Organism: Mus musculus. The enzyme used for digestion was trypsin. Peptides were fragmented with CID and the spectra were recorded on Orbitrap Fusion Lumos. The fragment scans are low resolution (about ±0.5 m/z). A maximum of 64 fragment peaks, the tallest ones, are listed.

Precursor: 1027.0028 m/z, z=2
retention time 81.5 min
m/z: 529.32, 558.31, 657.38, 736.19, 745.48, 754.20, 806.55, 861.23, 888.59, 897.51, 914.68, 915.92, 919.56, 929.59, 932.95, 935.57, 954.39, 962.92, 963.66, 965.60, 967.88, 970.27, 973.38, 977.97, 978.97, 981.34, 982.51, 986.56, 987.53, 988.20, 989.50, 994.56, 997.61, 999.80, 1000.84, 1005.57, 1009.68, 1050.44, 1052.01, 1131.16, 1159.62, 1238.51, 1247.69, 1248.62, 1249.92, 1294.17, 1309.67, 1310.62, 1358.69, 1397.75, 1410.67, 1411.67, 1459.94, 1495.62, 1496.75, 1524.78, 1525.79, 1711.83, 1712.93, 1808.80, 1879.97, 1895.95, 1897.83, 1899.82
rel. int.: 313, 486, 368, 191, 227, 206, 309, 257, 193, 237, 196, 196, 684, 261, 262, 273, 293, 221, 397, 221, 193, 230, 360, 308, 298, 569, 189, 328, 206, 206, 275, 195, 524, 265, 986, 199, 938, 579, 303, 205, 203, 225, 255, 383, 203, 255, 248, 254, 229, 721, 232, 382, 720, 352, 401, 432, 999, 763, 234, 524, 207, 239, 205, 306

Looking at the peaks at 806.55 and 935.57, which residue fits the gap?
gap=129.02; residue=glutamate (E); residue mass=129.04

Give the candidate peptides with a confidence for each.
- [+229.1629]-ISQVSSGETEYNPGEAR: 0.98

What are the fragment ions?
b3 (558.31) | b12 (1524.78) | b4 (657.38) | y14 (1495.62) | y5 (529.32) | y7 (806.55) | y8 (935.57) | b10 (1247.69) | y12 iso1 (1310.62) | y12 (1309.67) | b11 (1410.67) | b7 (888.59)

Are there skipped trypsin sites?
Missed sites: 0.